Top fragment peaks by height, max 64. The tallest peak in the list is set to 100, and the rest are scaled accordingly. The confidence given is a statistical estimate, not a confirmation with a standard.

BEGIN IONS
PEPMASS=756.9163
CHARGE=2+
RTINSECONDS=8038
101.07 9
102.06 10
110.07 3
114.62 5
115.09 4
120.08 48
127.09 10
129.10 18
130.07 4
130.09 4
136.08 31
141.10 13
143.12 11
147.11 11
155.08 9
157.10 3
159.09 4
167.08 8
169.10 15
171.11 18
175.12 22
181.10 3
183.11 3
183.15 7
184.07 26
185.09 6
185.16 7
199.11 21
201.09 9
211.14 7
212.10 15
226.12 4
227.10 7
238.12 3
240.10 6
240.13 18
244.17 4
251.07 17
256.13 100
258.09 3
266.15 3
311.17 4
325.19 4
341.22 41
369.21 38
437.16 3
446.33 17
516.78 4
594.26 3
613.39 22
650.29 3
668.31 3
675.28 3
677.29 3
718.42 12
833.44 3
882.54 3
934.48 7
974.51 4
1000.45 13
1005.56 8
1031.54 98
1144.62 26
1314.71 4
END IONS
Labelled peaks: y1 +R 175.12 | y6 718.42 | y7 +D 833.44 | y8 +T 934.48 | y9 +P 1031.54 | y10 +I 1144.62 | y12 +GI 1314.71 | b2 +(+26)-TA 199.11 | b3 +G 256.13 | b4 +I 369.21 | b2-18 181.10 | b3-18 238.12 | a2 171.11 | a4 341.22 | int. IP-28 183.15 | int. IP 211.14 | imm E 102.06
Best hit: (+26)-TAGIIPTDTESLLR (confidence 85%)
Modified residues: an acetaldehyde adduct on the N-terminus
Theoretical neutral mass: 1511.8195 Da
Precursor error: -1.0 ppm
Explained intensity: 49%
Cleavages seen: 8 of 13
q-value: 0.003
Protein match: Uncharacterized protein (D9Q98_008180, A0A9D4YSZ8)
Protein positions: 673-686

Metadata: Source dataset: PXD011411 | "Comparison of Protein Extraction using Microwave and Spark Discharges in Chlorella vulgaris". Sample species: Chlorella vulgaris. Protease for the digest: trypsin. Instrument = Q Exactive; fragmentation = HCD.